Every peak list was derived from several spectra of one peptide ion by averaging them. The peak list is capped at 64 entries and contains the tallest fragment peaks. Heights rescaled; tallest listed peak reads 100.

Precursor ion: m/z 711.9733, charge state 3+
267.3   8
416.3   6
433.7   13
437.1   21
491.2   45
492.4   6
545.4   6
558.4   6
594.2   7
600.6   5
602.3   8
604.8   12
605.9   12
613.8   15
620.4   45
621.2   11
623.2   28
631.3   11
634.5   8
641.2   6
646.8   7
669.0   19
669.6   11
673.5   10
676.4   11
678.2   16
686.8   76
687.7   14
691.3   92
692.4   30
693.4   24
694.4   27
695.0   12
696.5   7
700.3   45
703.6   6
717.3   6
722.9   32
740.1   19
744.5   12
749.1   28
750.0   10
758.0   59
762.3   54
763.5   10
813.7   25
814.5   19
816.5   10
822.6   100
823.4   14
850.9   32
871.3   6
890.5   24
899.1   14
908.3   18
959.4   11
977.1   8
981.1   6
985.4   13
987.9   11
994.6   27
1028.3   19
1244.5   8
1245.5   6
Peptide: SSSELHEEESEQAAEGDTAK
Confidence: 99%
Competing matches: none in contention
PTMs: none
Elemental formula: C84H132N24O41
Intensity explained: 57%
Bonds covered: 11 of 19
Protein: Multiple RNA-binding domain-containing protein 1 (mrd1, O13620)
Species: Schizosaccharomyces pombe
Order not fixed by the main ion series: S1-H6, T18-A19
Peak annotations:
| m/z | ion |
|---|---|
| 822.6 | b(15)²⁺ |
| 691.3 | y(7) |
| 686.8 | b(12)²⁺ |
| 758.0 | b(14)²⁺ |
| 762.3 | y(8) |
| 620.4 | y(6) |
| 491.2 | y(5) |
| 850.9 | b(16)²⁺ |
| 692.4 | y(7) iso1 |
| 623.2 | b(6)-H2O or b(11)²⁺ |
| 994.6 | b(19)²⁺ |
| 890.5 | y(9) |
| 1028.3 | b(9) |
| 908.3 | b(17)²⁺ |
| 613.8 | b(11)-H2O²⁺ |
| 985.4 | b(19)-H2O²⁺ |
| 1244.5 | b(11) |
| 602.3 | y(6)-H2O |
| 1245.5 | b(11) iso1 |
| 492.4 | y(5) iso1 |
| 558.4 | b(10)²⁺ |
| 871.3 | a(8) |
| 416.3 | y(4)-H2O |
| 641.2 | b(6) |

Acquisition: The sample originates from Schizosaccharomyces pombe. How were the ions fragmented? By CID. Low-resolution MS/MS; allow 0.5 m/z on fragment masses.